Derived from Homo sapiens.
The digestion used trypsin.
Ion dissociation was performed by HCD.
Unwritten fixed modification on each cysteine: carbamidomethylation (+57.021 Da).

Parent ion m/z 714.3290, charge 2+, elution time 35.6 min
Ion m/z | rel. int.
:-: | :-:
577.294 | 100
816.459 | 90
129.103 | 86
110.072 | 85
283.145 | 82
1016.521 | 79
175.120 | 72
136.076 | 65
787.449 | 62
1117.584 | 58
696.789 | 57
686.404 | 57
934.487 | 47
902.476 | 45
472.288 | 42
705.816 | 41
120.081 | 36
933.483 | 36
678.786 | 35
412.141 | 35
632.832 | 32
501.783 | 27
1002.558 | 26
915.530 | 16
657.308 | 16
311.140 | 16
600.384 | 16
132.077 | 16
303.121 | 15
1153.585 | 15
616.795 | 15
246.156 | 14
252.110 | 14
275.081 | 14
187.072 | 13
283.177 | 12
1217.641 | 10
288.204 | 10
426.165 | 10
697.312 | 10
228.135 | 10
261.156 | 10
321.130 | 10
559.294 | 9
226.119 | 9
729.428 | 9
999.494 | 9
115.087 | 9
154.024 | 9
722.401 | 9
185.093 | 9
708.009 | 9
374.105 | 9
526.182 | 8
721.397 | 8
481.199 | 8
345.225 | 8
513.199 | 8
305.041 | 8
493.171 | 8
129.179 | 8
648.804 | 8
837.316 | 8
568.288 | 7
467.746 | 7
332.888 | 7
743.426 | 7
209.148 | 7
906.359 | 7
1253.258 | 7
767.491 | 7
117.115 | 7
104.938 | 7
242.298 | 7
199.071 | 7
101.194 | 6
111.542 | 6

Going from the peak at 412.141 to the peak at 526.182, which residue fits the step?
The peaks are 114.041 apart, matching asparagine (N) with residue mass 114.043.

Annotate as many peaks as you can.
* 110.072 = imm(H)
* 175.120 = y1
* 246.156 = y2
* 275.081 = b2
* 345.225 = y3
* 412.141 = b3
* 526.182 = b4
* 568.288 = y10-H2O²⁺
* 577.294 = y10²⁺
* 657.308 = y11²⁺
* 686.404 = y6
* 705.816 = precursor-NH3²⁺
* 787.449 = y7
* 902.476 = y8
* 999.494 = y9-NH3
* 1016.521 = y9
* 1153.585 = y10

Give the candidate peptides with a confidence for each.
NCHNDTPLMVAR
Certainty: firm, 99%
Close rivals: none in contention

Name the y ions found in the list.
y1, y2, y3, y6, y7, y8, y9, y10 and y11.

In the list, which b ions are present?
b2, b3 and b4.

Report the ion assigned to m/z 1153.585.
m/z 1153.585, ion y10, the last 10 residues (HNDTPLMVAR), charge 1+.